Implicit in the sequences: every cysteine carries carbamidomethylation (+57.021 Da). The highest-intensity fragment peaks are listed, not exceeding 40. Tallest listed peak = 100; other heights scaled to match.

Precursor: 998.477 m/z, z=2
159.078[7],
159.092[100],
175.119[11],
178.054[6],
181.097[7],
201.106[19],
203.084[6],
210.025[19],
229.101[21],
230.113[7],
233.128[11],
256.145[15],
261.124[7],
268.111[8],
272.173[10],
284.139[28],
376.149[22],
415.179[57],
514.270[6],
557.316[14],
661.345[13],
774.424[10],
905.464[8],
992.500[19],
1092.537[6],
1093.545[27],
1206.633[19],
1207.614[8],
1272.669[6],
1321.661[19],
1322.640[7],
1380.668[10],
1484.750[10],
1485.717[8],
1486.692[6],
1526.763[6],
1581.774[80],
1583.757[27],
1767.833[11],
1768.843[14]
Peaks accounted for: immonium W (159.09); y13+ (1581.77); b3+ (415.18); int. PW (284.14); y9+ (1093.55); int. PYD (376.15); b2+ (229.10); y8+ (992.50); y10+ (1206.63); y11+ (1321.66); a2+ (201.11); int. PW-CO (256.15); y14+ isotope (1768.84); y5+ (661.35); y14+ (1767.83); y1+ (175.12); int. PY-CO (233.13); y2+ (272.17); y6+ (774.42); y7+ (905.46); int. PY (261.12); y4+ (514.27)
Match: MPWPYDLTSMIFNQPR (99%)
Modifications: none; Calculated mass: 1994.9383 Da; Intensity explained: 76%; Cleavages seen: 12 of 15; Order taken from the database: M1-P2, P4-Y5, N13-Q14

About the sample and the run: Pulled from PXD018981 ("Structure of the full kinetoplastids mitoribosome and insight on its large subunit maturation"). The study covers Leishmania tarentolae and Trypanosoma cruzi cruzi. For digestion, trypsin was used. For these measurements the instrument was Q Exactive and fragmentation was done by HCD.